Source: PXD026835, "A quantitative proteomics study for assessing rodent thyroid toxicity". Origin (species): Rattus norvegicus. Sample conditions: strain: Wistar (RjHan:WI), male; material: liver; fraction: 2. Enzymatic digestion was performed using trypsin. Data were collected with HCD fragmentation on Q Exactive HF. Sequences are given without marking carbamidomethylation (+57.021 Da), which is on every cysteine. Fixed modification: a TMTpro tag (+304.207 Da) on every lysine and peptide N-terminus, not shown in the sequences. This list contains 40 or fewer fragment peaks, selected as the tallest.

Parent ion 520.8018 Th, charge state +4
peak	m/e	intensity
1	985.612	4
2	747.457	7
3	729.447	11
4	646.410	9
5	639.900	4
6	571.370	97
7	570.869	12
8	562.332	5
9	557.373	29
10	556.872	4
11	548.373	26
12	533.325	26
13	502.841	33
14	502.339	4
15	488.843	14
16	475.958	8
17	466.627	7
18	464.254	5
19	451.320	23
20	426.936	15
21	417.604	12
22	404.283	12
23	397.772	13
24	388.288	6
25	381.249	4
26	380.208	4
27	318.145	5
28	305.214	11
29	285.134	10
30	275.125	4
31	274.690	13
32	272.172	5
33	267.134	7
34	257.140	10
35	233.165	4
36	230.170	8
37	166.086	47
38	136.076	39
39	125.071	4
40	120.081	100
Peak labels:
ion	m/z
y1	166.086
y2	267.134
b2 2+	397.772
b4 2+	502.841
b5 2+	571.370
b5 3+	381.249
b6 2+	639.900
b6 3+	426.936
b7 3+	475.958
int. HF-CO	257.140
int. HH	275.125
int. HF	285.134
imm F	120.081
whole tag	305.214
Leading candidate: GKPIHHFISTSTF
Conf.: high
Monoisotopic mass: 2079.1762 Da | Mass error: +0.9 ppm | Explained intensity: 55% | Backbone bonds with an ion: 7 of 12 | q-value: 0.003 | Measured neutral mass: 2079.178 Da | Termini: one end was not made by the enzyme | Order not fixed by the main ion series: G1-K2, P3-I4, I8-S11